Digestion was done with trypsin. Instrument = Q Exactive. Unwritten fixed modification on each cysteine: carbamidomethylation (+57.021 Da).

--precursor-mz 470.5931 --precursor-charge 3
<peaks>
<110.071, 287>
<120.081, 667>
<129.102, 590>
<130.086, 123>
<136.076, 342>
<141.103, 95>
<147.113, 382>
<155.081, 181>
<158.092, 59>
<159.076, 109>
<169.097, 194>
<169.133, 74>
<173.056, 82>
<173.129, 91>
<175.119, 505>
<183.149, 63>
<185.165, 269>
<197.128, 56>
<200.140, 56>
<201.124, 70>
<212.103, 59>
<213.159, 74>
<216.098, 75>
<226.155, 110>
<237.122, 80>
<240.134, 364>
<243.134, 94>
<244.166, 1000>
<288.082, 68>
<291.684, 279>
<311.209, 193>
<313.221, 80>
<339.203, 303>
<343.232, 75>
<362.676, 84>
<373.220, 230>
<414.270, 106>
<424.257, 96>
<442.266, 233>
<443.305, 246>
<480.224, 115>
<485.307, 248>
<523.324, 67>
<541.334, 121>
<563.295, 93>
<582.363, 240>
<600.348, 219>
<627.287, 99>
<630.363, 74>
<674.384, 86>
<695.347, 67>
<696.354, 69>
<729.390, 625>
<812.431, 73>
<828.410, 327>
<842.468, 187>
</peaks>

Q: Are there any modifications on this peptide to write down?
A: No, there is none to report.

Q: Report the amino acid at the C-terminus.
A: That is lysine (K).

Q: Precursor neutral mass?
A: The neutral mass is 1408.757 Da, from (m/z − 1.00728) × 3.

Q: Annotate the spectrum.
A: 147.113 y1 +K | 244.166 y2 +P | 343.232 y3 +V | 414.270 y4 +A | 485.307 y5 +A | 582.363 y6 +P | 291.684 y6^2 | 200.140 b2 +KA | 313.221 b3 +L | 442.266 b4 +E | 541.334 b5 +V | 828.410 b8 +GDD | 129.102 y1-H2O | 130.086 y1-NH3 | 226.155 y2-H2O | 424.257 b4-H2O | 523.324 b5-H2O | 696.354 b7-NH3 | 240.134 int PAA | 288.082 int GDD | 339.203 int PAAV

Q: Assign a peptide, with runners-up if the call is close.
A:
- KALEVGDDPAAVPK (confidence 0.99)

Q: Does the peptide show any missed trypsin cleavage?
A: 1, on the C-terminal side of K1.

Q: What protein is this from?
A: Ras-related protein RABA1f (LOC101256357, A0A3Q7JSS8), residues 181 to 194.

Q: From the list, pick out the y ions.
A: y1, y2, y3, y4, y5 and y6.

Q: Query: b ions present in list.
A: b2, b3, b4, b5 and b8.